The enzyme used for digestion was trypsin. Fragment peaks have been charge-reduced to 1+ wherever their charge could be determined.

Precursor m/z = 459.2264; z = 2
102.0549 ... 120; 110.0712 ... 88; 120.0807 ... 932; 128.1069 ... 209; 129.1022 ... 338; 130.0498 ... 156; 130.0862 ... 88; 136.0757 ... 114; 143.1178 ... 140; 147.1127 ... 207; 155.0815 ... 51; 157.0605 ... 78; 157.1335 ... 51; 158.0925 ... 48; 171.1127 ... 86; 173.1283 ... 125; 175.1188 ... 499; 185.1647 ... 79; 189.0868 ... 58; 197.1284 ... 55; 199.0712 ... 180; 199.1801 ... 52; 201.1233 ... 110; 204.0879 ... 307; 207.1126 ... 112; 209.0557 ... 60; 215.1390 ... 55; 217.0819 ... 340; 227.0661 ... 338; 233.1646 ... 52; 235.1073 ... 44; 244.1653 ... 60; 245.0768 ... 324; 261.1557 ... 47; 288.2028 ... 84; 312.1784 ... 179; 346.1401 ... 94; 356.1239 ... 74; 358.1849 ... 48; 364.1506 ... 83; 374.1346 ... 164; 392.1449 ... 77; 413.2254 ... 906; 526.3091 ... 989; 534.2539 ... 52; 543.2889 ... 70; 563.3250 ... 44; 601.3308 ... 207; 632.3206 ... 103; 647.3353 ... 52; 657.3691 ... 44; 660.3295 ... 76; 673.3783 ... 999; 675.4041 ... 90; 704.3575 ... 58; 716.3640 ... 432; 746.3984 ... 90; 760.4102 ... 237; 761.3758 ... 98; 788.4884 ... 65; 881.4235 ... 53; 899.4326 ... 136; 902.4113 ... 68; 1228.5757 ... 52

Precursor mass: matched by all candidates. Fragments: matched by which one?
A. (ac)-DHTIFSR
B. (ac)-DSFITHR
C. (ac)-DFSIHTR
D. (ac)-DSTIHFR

Answer: B
For the b and y ions, the match counts are 3 for A, 8 for B, 5 for C and 4 for D.

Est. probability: 85%
Explained peaks: y1 (175.1188); y2 (312.1784); y3 (413.2254); y4 (526.3091); y5 (673.3783); y6 (760.4102); b2 (245.0768); b3 (392.1449); y1-NH3 (158.0925); b2-H2O (227.0661); b3-H2O (374.1346); a1 (130.0498); a2 (217.0819); a3 (364.1506); int. IT-H2O (197.1284); int. SF-CO (207.1126); int. IT (215.1390); int. SF (235.1073); imm. H (110.0712); imm. F (120.0807)